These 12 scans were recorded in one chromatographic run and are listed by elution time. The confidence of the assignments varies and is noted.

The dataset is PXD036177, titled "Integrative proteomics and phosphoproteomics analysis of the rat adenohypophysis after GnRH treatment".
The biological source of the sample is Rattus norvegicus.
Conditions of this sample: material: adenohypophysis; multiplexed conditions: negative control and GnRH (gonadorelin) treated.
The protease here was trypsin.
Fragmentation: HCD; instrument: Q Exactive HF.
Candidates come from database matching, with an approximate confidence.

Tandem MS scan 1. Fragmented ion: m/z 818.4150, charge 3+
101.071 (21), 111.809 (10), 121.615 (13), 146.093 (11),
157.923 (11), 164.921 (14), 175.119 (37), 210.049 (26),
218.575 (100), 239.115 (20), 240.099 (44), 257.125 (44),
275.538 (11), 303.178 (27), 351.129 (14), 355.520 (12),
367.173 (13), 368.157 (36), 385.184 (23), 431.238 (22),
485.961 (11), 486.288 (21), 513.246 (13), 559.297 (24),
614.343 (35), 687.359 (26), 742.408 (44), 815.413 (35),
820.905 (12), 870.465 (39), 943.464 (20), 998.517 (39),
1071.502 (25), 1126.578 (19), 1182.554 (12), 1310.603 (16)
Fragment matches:
101.071	immonium Q
175.119	y1+
257.125	internal QQ
303.178	y2+
385.184	internal QQQ
431.238	y3+
486.288	b2+
513.246	internal QQQQ
559.297	y4+
614.343	b3+
687.359	y5+
742.408	b4+
815.413	y6+
870.465	b5+
943.464	y7+
998.517	b6+
1126.578	b7+
1182.554	y9-NH3+
Leading candidate: (tmt)-QQQQQQQQQQQQQQQQR, probability 99%
Formula: C94[13C]4H162N37[15N]O36; Cleavages seen: 13 of 16

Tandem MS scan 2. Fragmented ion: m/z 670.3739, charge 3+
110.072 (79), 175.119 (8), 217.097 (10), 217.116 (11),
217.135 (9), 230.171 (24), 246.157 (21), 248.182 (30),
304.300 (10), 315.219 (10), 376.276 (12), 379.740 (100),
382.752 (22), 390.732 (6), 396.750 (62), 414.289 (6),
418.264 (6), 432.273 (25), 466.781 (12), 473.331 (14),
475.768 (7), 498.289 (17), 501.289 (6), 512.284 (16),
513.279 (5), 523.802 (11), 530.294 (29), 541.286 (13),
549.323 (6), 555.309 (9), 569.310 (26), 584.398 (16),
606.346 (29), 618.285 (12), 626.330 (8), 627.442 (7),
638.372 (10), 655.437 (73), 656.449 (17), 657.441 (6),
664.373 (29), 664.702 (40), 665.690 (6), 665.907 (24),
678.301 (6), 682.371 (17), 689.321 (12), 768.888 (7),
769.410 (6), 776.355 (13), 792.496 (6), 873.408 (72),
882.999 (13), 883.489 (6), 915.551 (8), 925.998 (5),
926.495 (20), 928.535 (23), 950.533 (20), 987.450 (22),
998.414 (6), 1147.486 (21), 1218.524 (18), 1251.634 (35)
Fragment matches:
230.171	intact tag
315.219	y3++
376.276	y1+
379.740	y4++
473.331	y2+
475.768	b4++
530.294	y6++
626.330	b6++
664.373	prec-H2O+++
664.702	prec-NH3+++
768.888	b8++
950.533	b4+
1251.634	b6+
Leading candidate: (tmt)-K(tmt)PEDWDERPK(tmt), carrying a sodium ion in place of a proton (+21.982 Da) at an undetermined site, probability 90%

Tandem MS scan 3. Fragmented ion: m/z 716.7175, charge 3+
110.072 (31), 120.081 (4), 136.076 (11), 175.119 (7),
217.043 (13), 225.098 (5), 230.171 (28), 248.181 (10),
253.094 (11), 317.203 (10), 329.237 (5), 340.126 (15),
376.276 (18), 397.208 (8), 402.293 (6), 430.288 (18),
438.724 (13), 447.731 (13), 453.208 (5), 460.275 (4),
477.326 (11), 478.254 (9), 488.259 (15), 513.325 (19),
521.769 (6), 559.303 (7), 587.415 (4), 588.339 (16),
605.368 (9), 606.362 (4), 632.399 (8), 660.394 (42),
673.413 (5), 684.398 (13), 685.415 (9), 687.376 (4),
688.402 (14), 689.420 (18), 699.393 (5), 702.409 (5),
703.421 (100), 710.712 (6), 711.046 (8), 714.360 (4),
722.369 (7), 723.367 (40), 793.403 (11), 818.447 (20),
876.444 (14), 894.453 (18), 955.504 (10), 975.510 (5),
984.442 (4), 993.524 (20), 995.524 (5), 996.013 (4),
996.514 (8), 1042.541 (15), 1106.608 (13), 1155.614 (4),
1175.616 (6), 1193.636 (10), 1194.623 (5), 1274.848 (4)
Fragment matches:
110.072	immonium H
136.076	immonium Y
225.098	internal SH
230.171	intact tag
253.094	internal HN(deam)
340.126	internal SHN(deam)
376.276	y1+
453.208	internal ISHN(deam)
477.326	y2+
478.254	y6++
521.769	y7++
559.303	b4+
606.362	y3+
685.415	y4-H2O+
703.421	y4+
710.712	prec-H2O+++
711.046	prec-NH3+++
714.360	b12-H2O++
722.369	b5+
723.367	b12++
793.403	b6+
818.447	y5+
876.444	b7-H2O+
894.453	b7+
955.504	y6+
975.510	b8-H2O+
993.524	b8+
1042.541	y7+
1106.608	b9+
1155.614	y8+
1175.616	b10-H2O+
1193.636	b10+
Leading candidate: (tmt)-ASGNYATVISHN(deam)PETK(tmt), probability 99%
Formula: C88[13C]8H152N22[15N]2O31; Cleavages seen: 12 of 15

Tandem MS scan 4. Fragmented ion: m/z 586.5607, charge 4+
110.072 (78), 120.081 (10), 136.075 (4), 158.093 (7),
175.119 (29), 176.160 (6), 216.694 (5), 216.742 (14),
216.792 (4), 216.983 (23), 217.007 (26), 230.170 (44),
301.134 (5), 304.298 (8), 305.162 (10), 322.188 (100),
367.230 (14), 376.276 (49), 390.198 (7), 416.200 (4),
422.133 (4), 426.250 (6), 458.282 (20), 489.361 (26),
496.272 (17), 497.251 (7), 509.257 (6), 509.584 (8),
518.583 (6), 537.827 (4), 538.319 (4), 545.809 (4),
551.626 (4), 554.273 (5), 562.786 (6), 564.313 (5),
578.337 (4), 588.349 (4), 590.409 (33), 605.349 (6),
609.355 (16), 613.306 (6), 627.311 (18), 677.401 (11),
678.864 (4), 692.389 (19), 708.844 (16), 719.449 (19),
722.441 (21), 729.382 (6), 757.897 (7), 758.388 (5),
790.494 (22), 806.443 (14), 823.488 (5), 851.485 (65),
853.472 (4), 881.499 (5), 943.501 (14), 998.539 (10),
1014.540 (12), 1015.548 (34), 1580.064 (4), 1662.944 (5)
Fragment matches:
110.072	immonium H
120.081	immonium F
136.075	immonium Y
230.170	intact tag
376.276	y1+
458.282	b2+
489.361	y2+
518.583	b11+++
545.809	y7++
554.273	b8-NH3++
562.786	b8++
590.409	y3+
605.349	b3+
627.311	b9++
678.864	y9++
692.389	b4+
708.844	b10++
719.449	y4+
729.382	y10++
757.897	y11++
790.494	y5+
Leading candidate: (tmt)-LN(deam)FSHGTHEYHAETIK(tmt), probability 98%
Formula: C100[13C]8H161N25[15N]2O31; Cleavages seen: 14 of 15

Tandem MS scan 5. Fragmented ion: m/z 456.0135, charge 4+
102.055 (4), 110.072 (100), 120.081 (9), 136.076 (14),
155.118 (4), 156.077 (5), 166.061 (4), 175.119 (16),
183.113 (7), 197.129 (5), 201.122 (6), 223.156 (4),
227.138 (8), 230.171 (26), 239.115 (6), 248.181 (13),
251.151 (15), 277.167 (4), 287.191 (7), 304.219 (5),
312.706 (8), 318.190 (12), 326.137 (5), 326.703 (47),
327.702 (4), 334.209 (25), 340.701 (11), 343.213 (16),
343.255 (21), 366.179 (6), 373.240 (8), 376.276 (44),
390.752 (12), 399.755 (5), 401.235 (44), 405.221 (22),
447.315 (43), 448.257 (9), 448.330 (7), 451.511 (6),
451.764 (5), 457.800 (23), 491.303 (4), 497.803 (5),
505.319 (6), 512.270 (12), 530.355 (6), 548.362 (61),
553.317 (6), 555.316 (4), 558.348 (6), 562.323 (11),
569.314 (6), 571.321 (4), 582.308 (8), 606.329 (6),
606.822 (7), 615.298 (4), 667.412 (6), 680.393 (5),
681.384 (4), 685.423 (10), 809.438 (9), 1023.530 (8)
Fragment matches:
102.055	immonium E
110.072	immonium H
155.118	internal T(-h2o)V-CO
183.113	internal T(-h2o)V
223.156	internal LH-CO
230.171	intact tag
239.115	internal HT
251.151	internal LH
287.191	b1+
334.209	y4-H2O++
343.213	y4++
366.179	internal DLH
373.240	a2+
376.276	y1+
390.752	y5-H2O++
399.755	y5++
401.235	b2+
447.315	y2+
451.511	prec-H2O++++
451.764	prec-H2O++++ 13C
497.803	y7-H2O++
530.355	y3-H2O+
548.362	y3+
562.323	y8-H2O++
571.321	y8++
667.412	y4-H2O+
680.393	b5+
685.423	y4+
809.438	b6+
1023.530	b8+
Leading candidate: (tmt)-GNPT(-h2o)VEVDLHTAK(tmt), probability 70%; else (tmt)-GNPTVE(-h2o)VDLHTAK(tmt), probability 10%; else other, probability 20%
The peaks do not settle the modification site.

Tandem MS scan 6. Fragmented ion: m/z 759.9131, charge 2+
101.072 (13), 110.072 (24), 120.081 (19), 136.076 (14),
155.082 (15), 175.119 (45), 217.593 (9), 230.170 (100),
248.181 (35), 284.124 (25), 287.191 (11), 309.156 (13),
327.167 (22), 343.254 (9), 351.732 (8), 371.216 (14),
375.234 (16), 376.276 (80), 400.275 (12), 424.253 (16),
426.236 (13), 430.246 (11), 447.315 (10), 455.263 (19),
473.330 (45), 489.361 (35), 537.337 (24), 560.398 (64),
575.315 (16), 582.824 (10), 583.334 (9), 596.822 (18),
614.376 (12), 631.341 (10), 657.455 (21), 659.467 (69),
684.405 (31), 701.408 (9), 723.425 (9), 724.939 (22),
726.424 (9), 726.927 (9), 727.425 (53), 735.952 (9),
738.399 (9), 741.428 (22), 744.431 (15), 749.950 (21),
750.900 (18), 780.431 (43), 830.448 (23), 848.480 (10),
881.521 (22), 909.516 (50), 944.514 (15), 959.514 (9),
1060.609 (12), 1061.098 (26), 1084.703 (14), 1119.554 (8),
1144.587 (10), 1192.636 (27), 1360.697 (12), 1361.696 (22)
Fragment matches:
175.119	y1+
230.170	intact tag
287.191	b1+
375.234	y3+
400.275	b2+
575.315	y5+
631.341	b4+
726.424	b5-H2O+
744.431	b5+
750.900	prec-H2O++
944.514	b7+
959.514	y9+
1119.554	y10+
1144.587	b9+
Leading candidate: (tmt)-GLC(cam)AIAQ(deam)AESLR, probability 90%
Formula: C61[13C]4H112N17[15N]O21S; Cleavages seen: 8 of 11

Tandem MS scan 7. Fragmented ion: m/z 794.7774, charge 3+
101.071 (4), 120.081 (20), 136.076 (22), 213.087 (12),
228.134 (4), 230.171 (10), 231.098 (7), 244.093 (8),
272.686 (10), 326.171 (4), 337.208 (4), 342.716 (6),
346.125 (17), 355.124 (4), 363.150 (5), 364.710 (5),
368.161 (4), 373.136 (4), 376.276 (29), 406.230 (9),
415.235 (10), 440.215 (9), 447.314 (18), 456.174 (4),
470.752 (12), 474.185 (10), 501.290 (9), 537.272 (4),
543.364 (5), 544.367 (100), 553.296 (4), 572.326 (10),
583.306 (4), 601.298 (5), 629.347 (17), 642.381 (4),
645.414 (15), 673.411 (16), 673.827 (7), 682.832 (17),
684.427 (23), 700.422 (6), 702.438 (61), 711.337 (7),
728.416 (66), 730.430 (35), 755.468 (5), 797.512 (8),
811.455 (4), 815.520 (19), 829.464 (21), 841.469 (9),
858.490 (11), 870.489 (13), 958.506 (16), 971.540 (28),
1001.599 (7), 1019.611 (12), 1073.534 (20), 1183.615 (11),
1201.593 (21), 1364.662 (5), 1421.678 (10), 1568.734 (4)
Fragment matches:
101.071	immonium Q
230.171	intact tag
326.171	internal PDI
337.208	y4++
376.276	y1+
440.215	internal PDIN
447.314	y2+
553.296	internal PDINI
642.381	b4+
673.411	y4+
730.430	y5+
755.468	b5+
841.469	y6-NH3+
858.490	y6+
870.489	b6+
971.540	b7+
1183.615	b9+
Leading candidate: (tmt)-VQANLDTPDINIQGPEAK(tmt) isolated at M+1, probability 98%
Formula: C98[13C]8H175N25[15N]2O34; Cleavages seen: 10 of 17

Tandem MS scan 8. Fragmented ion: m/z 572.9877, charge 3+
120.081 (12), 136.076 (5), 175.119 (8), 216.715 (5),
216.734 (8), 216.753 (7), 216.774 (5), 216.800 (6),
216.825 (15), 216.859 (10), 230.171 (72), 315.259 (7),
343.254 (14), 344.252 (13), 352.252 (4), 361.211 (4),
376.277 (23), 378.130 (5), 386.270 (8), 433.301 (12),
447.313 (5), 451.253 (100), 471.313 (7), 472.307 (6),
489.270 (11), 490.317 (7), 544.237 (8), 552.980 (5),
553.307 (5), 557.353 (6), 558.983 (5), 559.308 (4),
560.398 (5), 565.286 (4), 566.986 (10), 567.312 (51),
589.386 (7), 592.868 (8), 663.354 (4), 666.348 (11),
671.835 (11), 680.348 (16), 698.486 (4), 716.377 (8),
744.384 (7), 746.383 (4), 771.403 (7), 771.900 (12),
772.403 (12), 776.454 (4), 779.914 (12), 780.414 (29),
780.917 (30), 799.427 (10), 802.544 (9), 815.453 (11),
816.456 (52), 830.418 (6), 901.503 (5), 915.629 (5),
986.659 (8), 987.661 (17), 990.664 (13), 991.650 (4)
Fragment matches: nothing assigned
Leading candidate: unassigned

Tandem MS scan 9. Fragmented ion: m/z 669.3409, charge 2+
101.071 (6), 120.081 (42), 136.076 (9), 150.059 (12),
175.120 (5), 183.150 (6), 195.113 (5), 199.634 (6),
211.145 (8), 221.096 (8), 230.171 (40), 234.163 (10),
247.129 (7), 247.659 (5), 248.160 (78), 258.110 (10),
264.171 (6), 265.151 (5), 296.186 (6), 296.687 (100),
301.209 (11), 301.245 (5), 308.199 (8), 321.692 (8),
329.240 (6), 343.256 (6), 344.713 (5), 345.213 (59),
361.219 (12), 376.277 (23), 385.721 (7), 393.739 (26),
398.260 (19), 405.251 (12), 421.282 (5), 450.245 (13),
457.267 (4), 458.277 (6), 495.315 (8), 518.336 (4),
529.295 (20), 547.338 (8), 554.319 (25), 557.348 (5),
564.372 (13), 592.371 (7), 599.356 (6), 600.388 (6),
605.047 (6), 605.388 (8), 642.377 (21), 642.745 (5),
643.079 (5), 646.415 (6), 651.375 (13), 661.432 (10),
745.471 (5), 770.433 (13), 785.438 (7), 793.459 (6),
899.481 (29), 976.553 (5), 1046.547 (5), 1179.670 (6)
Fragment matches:
101.071	immonium Q
120.081	immonium F
150.059	y1+
221.096	y2+
230.171	intact tag
529.295	b3+
642.377	b4+
770.433	b5+
899.481	b6+
1046.547	b7+
Leading candidate: (tmt)-GNQLQEFAAM, probability 99%
Formula: C55[13C]4H93N14[15N]O18S; Cleavages seen: 7 of 9

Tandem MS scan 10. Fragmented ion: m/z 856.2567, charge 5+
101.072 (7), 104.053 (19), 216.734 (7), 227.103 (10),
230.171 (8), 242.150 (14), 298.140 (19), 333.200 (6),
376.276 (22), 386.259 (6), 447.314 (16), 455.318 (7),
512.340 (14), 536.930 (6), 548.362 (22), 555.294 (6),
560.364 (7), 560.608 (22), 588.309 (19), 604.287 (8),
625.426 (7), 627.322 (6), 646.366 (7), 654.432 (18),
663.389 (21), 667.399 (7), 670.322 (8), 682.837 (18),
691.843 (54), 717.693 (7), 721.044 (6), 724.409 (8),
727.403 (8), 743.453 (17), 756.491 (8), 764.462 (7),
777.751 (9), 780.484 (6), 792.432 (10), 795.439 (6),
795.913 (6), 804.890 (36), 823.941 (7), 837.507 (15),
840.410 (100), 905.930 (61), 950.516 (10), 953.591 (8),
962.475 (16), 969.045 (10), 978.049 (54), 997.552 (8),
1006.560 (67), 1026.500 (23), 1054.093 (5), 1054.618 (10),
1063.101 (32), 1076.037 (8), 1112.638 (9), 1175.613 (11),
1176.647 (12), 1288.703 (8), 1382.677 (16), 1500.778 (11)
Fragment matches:
101.072	immonium Q
104.053	immonium M
227.103	internal EP
230.171	intact tag
242.150	internal LQ
298.140	internal PEA
333.200	b4++
376.276	y1+
447.314	y2+
455.318	internal PK(tmt)
512.340	internal GPK(tmt)
548.362	y3+
555.294	b8++
588.309	y9++
625.426	internal LGPK(tmt)
627.322	b10++
646.366	y4-NH3+
663.389	y4+
667.399	internal PK(tmt)PD
670.322	internal PEAMLQ
682.837	b11-H2O++
691.843	b11++
764.462	b5+
780.484	internal PK(tmt)PDL
792.432	y5+
804.890	b13++
840.410	b14++
905.930	b15++
962.475	b16++
969.045	y14-H2O++
978.049	y14++
997.552	y15-H2O++
1006.560	y15++
1026.500	b17++
1054.093	y16-H2O++
1063.101	y16++
1076.037	b18++
1112.638	y17++
1175.613	y9+
1288.703	y10+
1382.677	b11+
1500.778	y12+
Leading candidate: (tmt)-AQVHVSEEGSEPEAMLQVLGPK(tmt)PDLPQGTEDTAK(tmt) isolated at M+2, probability 99%
Formula: C177[13C]12H307N44[15N]3O62S; Cleavages seen: 21 of 33

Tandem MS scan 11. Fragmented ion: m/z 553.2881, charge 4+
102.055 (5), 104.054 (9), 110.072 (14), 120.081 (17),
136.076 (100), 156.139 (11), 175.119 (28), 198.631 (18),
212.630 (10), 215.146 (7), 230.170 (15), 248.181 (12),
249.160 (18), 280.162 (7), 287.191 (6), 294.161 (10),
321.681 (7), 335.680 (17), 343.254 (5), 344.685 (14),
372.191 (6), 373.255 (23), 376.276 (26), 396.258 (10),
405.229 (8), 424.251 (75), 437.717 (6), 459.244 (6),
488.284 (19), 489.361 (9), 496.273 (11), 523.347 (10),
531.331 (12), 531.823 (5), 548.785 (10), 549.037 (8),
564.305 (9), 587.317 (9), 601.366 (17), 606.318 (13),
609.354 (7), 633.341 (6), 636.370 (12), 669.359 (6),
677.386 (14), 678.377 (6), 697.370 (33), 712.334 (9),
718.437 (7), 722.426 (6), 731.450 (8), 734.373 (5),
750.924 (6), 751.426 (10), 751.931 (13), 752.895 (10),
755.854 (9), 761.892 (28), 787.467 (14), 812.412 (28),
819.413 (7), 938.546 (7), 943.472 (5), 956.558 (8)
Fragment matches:
102.055	immonium E
110.072	immonium H
136.076	immonium Y
175.119	y1+
212.630	b2++
230.170	intact tag
287.191	b1+
294.161	b3++
335.680	b4-H2O++
344.685	b4++
373.255	y3+
396.258	a2+
424.251	b2+
437.717	b6++
488.284	y4+
548.785	prec-H2O++++
549.037	prec-NH3++++
587.317	b3+
601.366	y5+
633.341	y11++
697.370	y13++
712.334	b11++
755.854	b12++
761.892	y14++
787.467	y7+
812.412	y15++
Leading candidate: (tmt)-GHYTEGAELVDSVLDVVR, carrying a sodium ion in place of a proton (+21.982 Da) at an undetermined site, probability 90%

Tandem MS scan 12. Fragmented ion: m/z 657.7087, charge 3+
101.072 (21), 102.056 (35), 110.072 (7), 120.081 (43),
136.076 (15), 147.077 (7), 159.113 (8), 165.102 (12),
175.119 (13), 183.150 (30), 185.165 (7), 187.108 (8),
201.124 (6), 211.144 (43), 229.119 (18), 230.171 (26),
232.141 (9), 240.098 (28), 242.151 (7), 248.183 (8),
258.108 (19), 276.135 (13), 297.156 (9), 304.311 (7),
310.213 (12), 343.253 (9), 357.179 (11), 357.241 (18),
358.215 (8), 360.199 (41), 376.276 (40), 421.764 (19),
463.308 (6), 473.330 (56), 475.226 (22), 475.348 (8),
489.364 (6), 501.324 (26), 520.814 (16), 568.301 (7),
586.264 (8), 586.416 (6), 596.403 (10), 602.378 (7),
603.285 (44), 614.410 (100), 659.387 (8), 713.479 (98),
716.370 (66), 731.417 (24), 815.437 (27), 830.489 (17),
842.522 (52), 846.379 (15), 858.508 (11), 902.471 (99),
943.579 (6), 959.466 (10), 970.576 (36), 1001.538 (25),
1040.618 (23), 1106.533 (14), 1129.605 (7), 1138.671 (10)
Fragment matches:
101.072	immonium Q
102.056	immonium E
159.113	internal VS-CO
175.119	y1+
187.108	internal VS
201.124	internal SI
229.119	internal VE
230.171	intact tag
232.141	y2+
240.098	internal EQ-H2O
242.151	internal LQ
258.108	internal EQ
343.253	b1+
357.179	internal VEQ
360.199	y3+
473.330	a3+
475.226	y4+
501.324	b3+
586.264	y5-NH3+
586.416	a4+
596.403	b4-H2O+
603.285	y5+
614.410	b4+
713.479	b5+
716.370	y6+
815.437	y7+
842.522	b6+
902.471	y8+
970.576	b7+
1001.538	y9+
1129.605	y10+
1138.671	b9-H2O+
Leading candidate: (tmt)-LASIVEQVSVLQN(deam)QGR, probability 98%
Formula: C82[13C]4H148N23[15N]O28; Cleavages seen: 14 of 15